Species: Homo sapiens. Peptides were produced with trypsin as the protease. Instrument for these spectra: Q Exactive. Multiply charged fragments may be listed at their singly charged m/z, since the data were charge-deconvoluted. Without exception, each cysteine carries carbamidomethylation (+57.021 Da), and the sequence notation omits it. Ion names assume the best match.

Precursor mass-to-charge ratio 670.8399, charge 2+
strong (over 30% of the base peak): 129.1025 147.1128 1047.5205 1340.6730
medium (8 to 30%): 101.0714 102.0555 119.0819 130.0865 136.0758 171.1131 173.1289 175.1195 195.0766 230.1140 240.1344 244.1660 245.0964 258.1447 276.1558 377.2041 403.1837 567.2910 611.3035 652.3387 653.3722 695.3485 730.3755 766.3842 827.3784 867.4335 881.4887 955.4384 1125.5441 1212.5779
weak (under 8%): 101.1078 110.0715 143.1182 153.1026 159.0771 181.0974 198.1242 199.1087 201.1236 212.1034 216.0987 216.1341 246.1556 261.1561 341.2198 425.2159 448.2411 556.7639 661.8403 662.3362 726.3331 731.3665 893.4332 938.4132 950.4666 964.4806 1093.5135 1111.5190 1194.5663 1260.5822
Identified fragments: immonium Q = 101.0714 | a1 = 101.1078 | immonium E = 102.0555 | y1-H2O = 129.1025 | y1-NH3 = 130.0865 | immonium Y = 136.0758 | y1 = 147.1128 | b2-H2O = 198.1242 | b2-NH3 = 199.1087 | b2 = 216.1341 | y2-H2O = 258.1447 | y2 = 276.1558 | y3 = 377.2041 | y4 = 448.2411 | y5 = 611.3035 | p-H2O^2+ = 661.8403 | p-H2O^2+ iso1 = 662.3362 | y6 = 726.3331 | b7 = 730.3755 | y7 = 827.3784 | b8 = 893.4332 | y8-NH3 = 938.4132 | y8 = 955.4384 | b9 = 964.4806 | b10-H2O = 1047.5205 | y10 = 1125.5441 | b11 = 1194.5663 | y11 = 1212.5779 | p = 1340.6730
Top hit: KSGLQTDYATEK
Probability: 0.99
Modifications: none; Chemical formula: C57H93N15O22; Calculated mass: 1339.6620 Da; Precursor mass error: +2.5 ppm; Share of listed intensity explained: 61%; Protein: Proliferation marker protein Ki-67 (MKI67, P46013); Position in protein: 263-274; Stretches of unproven order: G3-L4